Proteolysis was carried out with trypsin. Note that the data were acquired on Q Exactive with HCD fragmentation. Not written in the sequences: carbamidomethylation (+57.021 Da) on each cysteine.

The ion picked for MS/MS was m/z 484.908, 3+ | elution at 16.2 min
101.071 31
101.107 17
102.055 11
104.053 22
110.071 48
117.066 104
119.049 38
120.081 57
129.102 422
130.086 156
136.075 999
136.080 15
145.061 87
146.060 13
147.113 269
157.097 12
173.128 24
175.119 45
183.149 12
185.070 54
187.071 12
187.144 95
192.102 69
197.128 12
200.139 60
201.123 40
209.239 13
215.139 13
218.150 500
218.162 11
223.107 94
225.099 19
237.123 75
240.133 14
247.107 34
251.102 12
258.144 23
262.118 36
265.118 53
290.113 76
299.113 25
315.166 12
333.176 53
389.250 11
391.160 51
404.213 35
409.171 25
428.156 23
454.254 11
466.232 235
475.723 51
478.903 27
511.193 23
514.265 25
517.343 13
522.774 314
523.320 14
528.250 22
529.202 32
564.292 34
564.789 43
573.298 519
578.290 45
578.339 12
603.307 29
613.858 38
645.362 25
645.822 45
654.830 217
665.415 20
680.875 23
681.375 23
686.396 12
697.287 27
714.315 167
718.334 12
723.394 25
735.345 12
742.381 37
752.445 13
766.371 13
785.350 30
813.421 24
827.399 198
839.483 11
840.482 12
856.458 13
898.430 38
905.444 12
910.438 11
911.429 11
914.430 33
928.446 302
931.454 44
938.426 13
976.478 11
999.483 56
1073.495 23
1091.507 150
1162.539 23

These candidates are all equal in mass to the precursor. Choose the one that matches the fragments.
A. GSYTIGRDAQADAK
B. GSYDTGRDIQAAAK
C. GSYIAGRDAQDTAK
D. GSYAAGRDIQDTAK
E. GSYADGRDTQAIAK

GSYTIGRDAQADAK (A).

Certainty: firm, 99%
Explained peaks: 136.075 -> immonium Y | 573.298 -> y11^2+ | 218.150 -> y2 | 129.102 -> y1-H2O | 522.774 -> y10^2+ | 147.113 -> y1 | 466.232 -> y9^2+ | 654.830 -> y12^2+ | 130.086 -> y1-NH3 | 117.066 -> a2 | 187.144 -> internal TI-CO | 223.107 -> internal SY-CO | 145.061 -> b2 | 290.113 -> b3-H2O | 237.123 -> internal YT-CO | 200.139 -> y2-H2O | 265.118 -> internal YT | 333.176 -> y3 | 391.160 -> b4-H2O | 645.822 -> y12-H2O^2+ | 931.454 -> y9 | 564.789 -> y11-NH3^2+ | 201.123 -> y2-NH3 | 404.213 -> y4 | 247.107 -> internal YT-H2O | 564.292 -> y11-H2O^2+ | 914.430 -> y9-NH3 | 101.071 -> immonium Q | 603.307 -> y6 | 478.903 -> p-H2O^3+ | 514.265 -> y5-H2O | 409.171 -> b4 | 101.107 -> immonium K | 215.139 -> internal TI | 315.166 -> y3-H2O | 718.334 -> y7 | 197.128 -> internal TI-H2O | 187.071 -> internal DA | 251.102 -> internal SY